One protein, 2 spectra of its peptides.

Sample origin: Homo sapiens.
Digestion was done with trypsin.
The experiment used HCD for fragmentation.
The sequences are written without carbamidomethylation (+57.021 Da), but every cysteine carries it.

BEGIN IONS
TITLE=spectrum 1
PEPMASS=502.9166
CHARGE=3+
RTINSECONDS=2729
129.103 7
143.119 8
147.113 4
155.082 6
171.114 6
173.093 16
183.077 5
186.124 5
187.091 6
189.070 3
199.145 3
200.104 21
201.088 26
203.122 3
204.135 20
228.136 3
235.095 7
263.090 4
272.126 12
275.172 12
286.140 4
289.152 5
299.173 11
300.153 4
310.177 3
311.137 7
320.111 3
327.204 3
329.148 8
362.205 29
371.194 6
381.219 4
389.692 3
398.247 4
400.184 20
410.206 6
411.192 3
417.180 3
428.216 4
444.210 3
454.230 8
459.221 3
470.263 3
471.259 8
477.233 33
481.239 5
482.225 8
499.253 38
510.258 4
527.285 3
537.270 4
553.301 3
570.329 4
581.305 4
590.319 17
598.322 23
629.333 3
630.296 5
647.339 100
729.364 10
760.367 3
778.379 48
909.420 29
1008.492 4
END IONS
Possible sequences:
  AEAQVVMMGLDSAGK (confidence 0.99)
Ion assignments: y1-H2O = 129.103; int GL-CO = 143.119; y1 = 147.113; int GL = 171.114; a2 = 173.093; b2-H2O = 183.077; y2-H2O = 186.124; int MG = 189.070; int VV = 199.145; int AQ = 200.104; b2 = 201.088; y2 = 204.135; int QV = 228.136; int MM-CO = 235.095; int MM = 263.090; b3 = 272.126; y3 = 275.172; int GLD = 286.140; int AQV = 299.173; int EAQ-H2O = 311.137; int MMG = 320.111; int QVV = 327.204; int EAQ = 329.148; y4 = 362.205; y8++ = 389.692; b4 = 400.184; int MGLD = 417.180; int EAQV = 428.216; y5-H2O = 459.221; a5 = 471.259; y5 = 477.233; b5-H2O = 481.239; b5-NH3 = 482.225; b5 = 499.253; a6 = 570.329; y6 = 590.319; b6 = 598.322; y7-H2O = 629.333; y7 = 647.339; b7 = 729.364; y8-H2O = 760.367; y8 = 778.379; y9 = 909.420; y10 = 1008.492

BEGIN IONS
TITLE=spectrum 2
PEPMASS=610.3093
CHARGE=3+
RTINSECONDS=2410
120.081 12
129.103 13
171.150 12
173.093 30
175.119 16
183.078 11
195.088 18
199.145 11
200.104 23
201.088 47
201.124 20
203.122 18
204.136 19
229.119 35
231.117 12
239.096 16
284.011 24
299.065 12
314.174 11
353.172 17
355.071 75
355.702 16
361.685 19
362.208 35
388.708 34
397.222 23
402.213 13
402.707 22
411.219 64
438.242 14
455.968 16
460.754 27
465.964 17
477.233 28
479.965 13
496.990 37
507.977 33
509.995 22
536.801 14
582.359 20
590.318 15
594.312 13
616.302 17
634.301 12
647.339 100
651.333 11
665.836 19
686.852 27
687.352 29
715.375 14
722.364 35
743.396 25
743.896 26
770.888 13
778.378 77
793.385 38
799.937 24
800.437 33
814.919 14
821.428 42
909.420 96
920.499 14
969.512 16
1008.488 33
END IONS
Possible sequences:
  GHKAEAQVVMMGLDSAGK (confidence 0.99)
Ion assignments: y1-H2O = 129.103; int VV-CO = 171.150; y4-NH3++ = 173.093; int AE-H2O = 183.078; b2 = 195.088; int VV = 199.145; int AQ = 200.104; int AE = 201.088; int LD-CO = 201.124; int VM-CO = 203.122; y2 = 204.136; int LD = 229.119; int VM = 231.117; b7-NH3++ = 353.172; b7++ = 361.685; y4 = 362.208; b8-H2O++ = 402.213; b8-NH3++ = 402.707; b8++ = 411.219; b9++ = 460.754; y5 = 477.233; y6 = 590.318; y7 = 647.339; b7 = 722.364; y8 = 778.378; b8 = 821.428; y9 = 909.420; b9 = 920.499; y10 = 1008.488

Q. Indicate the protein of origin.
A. ADP-ribosylation factor-like protein 11 (ARL11, Q969Q4).

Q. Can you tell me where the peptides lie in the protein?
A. GHKAEAQVVMMGLDSAGK (8-25), AEAQVVMMGLDSAGK (11-25).

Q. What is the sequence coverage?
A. The peptides include 18 of the 196 residues of the protein (9%).